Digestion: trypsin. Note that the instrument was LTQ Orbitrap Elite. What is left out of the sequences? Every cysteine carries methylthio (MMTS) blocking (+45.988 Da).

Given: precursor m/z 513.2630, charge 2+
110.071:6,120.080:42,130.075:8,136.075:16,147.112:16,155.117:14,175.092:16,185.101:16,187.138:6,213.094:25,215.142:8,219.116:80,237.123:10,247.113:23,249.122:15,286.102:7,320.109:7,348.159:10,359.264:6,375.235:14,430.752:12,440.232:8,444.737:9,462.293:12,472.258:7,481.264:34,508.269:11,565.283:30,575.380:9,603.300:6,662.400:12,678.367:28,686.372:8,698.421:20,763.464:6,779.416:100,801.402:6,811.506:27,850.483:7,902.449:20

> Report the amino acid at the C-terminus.
Residue: lysine (K).

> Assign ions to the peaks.
147.112 is y1 | 359.264 is y3 | 508.269 is y4 | 565.283 is y5 | 678.367 is y6 | 779.416 is y7 | 247.113 is b2 | 348.159 is b3 | 219.116 is a2 | 481.264 is precursor-CH4SO++ | 320.109 is LGC internal

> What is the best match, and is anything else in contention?
* M(+15.99)VTLGCLVK [firm, 99%]

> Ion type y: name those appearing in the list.
y1, y3, y4, y5, y6 and y7.

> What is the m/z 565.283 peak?
The peak at m/z 565.283 belongs to y5, i.e. the last 5 residues (GCLVK), charge 1+.